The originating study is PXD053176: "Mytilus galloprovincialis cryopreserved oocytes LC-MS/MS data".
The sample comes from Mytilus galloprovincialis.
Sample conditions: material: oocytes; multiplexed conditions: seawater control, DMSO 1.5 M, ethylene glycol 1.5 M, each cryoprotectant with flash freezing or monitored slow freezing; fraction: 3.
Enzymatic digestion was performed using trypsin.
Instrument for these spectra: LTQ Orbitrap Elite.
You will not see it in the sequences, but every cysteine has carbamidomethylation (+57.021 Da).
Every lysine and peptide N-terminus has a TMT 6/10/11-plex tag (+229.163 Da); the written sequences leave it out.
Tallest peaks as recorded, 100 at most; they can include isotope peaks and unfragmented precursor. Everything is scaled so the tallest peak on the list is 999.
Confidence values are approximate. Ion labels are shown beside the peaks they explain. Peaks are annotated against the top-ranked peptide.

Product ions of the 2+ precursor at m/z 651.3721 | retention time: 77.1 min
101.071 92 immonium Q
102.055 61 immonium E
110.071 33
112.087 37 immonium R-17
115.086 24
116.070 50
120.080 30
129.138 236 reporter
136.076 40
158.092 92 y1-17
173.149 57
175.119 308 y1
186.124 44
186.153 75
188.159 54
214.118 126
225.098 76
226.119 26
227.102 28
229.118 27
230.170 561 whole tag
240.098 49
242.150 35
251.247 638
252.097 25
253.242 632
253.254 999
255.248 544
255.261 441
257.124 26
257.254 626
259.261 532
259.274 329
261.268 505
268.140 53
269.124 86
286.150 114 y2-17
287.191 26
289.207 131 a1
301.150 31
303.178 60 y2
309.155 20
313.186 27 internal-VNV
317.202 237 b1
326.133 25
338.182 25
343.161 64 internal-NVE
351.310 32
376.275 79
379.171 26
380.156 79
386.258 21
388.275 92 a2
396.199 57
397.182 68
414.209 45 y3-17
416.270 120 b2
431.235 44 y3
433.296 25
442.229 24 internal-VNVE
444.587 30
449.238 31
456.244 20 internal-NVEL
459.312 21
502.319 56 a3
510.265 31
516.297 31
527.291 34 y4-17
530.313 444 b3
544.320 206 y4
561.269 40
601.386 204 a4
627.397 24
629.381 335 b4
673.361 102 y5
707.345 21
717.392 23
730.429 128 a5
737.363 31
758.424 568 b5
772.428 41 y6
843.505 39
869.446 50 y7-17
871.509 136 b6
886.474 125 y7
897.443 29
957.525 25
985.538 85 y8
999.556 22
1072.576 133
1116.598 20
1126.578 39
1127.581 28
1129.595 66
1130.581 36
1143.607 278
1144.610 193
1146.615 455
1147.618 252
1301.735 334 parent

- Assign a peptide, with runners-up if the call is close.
  * SVNVELQQR [near certain]

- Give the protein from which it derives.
  AP-1 complex subunit gamma (MGAL_10B047065, A0A8B6BJ79), residues 563 to 571.

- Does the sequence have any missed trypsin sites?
  There are none.

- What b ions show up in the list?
  b1, b2, b3, b4, b5 and b6.

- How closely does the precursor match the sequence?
  By calculation the m/z is 651.3724, which means an error of -0.4 ppm.